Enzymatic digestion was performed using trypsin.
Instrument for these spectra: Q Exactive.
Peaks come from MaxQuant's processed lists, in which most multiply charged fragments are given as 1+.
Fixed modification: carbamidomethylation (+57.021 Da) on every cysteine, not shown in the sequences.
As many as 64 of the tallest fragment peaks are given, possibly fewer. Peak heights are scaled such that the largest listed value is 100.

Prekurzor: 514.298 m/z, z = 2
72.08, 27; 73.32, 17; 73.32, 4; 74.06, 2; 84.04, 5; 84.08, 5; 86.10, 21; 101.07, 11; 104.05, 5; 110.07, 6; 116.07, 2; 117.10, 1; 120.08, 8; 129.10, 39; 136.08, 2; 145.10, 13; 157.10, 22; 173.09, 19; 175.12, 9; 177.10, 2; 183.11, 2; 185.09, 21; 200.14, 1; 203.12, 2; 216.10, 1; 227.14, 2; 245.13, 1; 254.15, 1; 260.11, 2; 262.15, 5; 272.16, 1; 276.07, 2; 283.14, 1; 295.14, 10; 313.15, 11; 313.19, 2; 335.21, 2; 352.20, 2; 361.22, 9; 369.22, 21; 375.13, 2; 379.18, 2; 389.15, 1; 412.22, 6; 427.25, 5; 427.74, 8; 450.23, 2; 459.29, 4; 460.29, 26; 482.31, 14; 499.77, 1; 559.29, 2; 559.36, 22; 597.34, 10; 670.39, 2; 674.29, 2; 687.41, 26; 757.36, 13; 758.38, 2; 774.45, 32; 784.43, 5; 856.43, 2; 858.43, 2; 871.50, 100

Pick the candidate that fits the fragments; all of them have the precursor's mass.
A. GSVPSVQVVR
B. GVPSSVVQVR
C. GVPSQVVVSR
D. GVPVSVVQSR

C = GVPSQVVVSR. Ion matches (b and y): 2 for A, 6 for B, 10 for C and 6 for D.

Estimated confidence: high, 99%
Explained peaks:
* 175.12 = y1+
* 262.15 = y2+
* 361.22 = y3+
* 460.29 = y4+
* 559.36 = y5+
* 687.41 = y6+
* 774.45 = y7+
* 871.50 = y8+
* 157.10 = b2+
* 254.15 = b3+
* 245.13 = y2-NH3+
* 670.39 = y6-NH3+
* 335.21 = y6-H2O++
* 427.25 = y8-H2O++
* 427.74 = y8-NH3++
* 129.10 = a2+
* 185.09 = internal PS
* 216.10 = internal SQ
* 295.14 = internal PSQ-H2O
* 313.15 = internal PSQ
* 412.22 = internal VPSQ
* 72.08 = Imm-V
* 84.04 = Imm-Q-NH3
* 101.07 = Imm-Q